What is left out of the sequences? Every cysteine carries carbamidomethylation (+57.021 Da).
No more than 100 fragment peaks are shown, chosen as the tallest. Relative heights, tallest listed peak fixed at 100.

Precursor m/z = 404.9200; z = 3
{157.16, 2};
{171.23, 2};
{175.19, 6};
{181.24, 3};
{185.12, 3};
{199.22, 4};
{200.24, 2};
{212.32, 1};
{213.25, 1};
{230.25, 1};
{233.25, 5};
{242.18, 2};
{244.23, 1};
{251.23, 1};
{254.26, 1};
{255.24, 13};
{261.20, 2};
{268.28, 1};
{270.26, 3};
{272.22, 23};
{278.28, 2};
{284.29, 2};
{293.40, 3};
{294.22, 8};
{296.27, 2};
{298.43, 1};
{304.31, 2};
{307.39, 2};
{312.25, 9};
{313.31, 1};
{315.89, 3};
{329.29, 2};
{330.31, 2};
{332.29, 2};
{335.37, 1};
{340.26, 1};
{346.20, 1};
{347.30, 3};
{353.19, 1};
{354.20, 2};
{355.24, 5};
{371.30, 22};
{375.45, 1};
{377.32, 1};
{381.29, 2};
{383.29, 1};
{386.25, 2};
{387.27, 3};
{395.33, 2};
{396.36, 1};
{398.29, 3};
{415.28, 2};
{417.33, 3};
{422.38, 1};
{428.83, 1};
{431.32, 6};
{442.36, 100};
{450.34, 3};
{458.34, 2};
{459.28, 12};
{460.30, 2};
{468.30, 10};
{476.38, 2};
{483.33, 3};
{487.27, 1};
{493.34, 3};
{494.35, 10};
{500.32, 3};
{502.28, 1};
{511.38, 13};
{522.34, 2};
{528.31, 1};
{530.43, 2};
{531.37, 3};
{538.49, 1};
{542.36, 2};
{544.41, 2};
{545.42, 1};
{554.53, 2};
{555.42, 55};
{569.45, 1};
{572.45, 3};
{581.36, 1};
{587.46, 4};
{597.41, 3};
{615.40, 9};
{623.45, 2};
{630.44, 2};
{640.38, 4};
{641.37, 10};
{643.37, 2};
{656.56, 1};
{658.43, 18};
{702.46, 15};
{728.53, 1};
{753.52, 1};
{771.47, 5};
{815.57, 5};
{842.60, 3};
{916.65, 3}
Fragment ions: 175.19 -> y1+, 255.24 -> y2-NH3+, 272.22 -> y2+, 371.30 -> y3+, 398.29 -> b4+, 442.36 -> y4+, 459.28 -> y8++, 493.34 -> b5-H2O+, 494.35 -> b5-NH3+, 511.38 -> b5+, 555.42 -> y5+, 640.38 -> b6-H2O+, 641.37 -> b6-NH3+, 658.43 -> b6+, 702.46 -> y6+, 771.47 -> b7+, 815.57 -> y7+, 842.60 -> b8+, 916.65 -> y8+
Call: AKPTLFLAVPR [very high, 99%]
Modified residues: none; Chemical formula: C58H97N15O13; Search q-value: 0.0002; Precursor neutral mass: 1211.738 Da; Order taken from the database: A1-P3

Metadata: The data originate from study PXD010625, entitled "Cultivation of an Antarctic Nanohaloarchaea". The sample: run type: fraction series; organism: Candidatus Nanohaloarchaeum antarcticus with Halorubrum lacusprofundi (enrichment co-culture); material: cells (whole cell protein extract); extract: SDS-PAGE gel slice, in-gel trypsin digest; fraction: gel slice 52-95 kDa. The digesting enzyme was trypsin. What were the spectra measured on? Orbitrap Fusion Lumos. Fragment m/z values are accurate only to about 0.5.